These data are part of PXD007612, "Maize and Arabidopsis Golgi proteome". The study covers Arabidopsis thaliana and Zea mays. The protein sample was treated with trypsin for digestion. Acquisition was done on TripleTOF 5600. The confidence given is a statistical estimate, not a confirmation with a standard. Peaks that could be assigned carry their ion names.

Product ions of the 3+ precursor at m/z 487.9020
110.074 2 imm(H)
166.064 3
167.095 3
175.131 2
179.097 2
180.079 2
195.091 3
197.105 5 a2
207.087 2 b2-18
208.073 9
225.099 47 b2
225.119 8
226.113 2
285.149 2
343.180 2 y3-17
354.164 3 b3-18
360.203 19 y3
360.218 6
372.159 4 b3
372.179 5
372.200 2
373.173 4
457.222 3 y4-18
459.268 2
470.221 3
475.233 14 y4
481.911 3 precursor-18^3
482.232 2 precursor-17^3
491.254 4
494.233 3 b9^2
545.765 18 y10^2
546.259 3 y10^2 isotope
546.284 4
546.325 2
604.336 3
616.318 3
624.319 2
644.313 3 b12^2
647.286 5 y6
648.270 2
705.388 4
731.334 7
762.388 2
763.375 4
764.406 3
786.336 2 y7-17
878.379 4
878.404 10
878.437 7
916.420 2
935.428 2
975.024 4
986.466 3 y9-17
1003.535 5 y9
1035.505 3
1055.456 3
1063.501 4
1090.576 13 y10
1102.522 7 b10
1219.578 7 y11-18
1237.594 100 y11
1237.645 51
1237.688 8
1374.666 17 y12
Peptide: SHFSSIRGDDGQR [secure]
Molecular formula: C59H92N22O22
Precursor error: +5.8 ppm
Matched intensity: 60%
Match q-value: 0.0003
Precursor neutral mass: 1460.684 Da
Residues the ladder does not order: S5-R7, G8-D9, G11-Q12